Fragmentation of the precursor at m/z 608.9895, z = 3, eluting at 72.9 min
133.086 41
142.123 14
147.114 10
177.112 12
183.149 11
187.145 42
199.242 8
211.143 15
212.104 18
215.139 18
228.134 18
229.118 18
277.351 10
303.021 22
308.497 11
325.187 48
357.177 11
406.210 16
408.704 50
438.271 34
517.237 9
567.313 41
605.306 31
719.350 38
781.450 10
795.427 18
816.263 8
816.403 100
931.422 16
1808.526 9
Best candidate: LTPLNLEIDPNAQC[Carbamidomethyl]VK
Confidence: very high
Close rivals: none in contention
Precursor error: +0.8 ppm
Bond coverage: 8 of 15
Measured neutral mass: 1823.947 Da
Specificity: one end was not made by the enzyme
Residues whose order the peaks leave open: L1-T2, P3-E7, A12-Q13, C14-V15
Peak annotations:
133.086 41 none
142.123 14 none
147.114 10 y1
177.112 12 none
183.149 11 PL-CO internal
187.145 42 a2
199.242 8 none
211.143 15 PL internal
212.104 18 PN internal
215.139 18 b2
228.134 18 LN internal
229.118 18 ID internal
277.351 10 none
303.021 22 none
308.497 11 none
325.187 48 PLN internal
357.177 11 NLE internal
406.210 16 y3
408.704 50 y7++
438.271 34 PLNL internal
517.237 9 none
567.313 41 PLNLE internal
605.306 31 y5
719.350 38 y6
781.450 10 b7
795.427 18 none
816.263 8 none
816.403 100 y7
931.422 16 y8
1808.526 9 none

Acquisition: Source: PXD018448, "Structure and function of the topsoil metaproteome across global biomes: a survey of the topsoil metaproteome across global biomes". Peptides were produced with trypsin as the protease. Precursors were fragmented using HCD; instrument: Q Exactive.